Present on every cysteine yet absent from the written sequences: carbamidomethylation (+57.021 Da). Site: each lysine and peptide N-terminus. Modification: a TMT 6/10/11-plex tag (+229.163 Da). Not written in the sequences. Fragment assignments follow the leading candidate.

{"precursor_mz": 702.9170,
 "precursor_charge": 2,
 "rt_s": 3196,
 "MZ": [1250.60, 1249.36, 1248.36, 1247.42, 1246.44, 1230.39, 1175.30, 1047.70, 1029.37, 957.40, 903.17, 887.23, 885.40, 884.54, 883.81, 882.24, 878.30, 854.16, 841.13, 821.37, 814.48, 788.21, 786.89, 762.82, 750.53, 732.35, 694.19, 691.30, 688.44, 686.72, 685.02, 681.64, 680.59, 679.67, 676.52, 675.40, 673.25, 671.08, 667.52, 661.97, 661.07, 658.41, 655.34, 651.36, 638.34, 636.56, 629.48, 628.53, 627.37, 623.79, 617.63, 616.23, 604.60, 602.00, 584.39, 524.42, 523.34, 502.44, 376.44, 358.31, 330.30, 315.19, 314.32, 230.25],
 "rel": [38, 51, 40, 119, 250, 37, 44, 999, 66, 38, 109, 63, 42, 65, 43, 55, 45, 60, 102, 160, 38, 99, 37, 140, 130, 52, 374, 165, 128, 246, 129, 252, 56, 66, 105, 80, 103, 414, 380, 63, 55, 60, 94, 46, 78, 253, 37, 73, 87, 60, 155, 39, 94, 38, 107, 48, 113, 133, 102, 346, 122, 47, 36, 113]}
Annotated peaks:
376.44: y1 +K
523.34: y2 +F
636.56: y3 +I
750.53: y5 +GG
1047.70: y8 +PEA
358.31: b1 +Q
584.39: b3 +PE
655.34: b4 +A
676.52: y4-NH3
638.34: b4-NH3
330.30: a1
694.19: precursor-H2O²⁺
Possible sequences:
* QPEAGGIFK - 0.99
Modifications: only the fixed ones; Molecular formula: C59[13C]8H107N13[15N]2O17; Precursor mass error: +1.1 ppm; Cleavages seen: 6 of 8; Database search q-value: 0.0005; Protein: Regucalcin (RGN, Q15493); Position in protein: 275-283; Precursor neutral mass: 1403.819 Da; Stretches of unproven order: P2-E3

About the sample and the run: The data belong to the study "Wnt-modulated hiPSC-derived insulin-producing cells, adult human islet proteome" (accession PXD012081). Organism(s): Homo sapiens. Experimental condition: run type: fraction series; material: hiPSC-derived pancreatic endocrine cells and adult pancreatic islets (mixed in TMT pool); extract: basic pH reversed-phase peptide fraction. Proteolytic enzyme: trypsin. Instrument and fragmentation method: Orbitrap Fusion, CID. Fragment masses are of low resolution, good to about 0.5 m/z.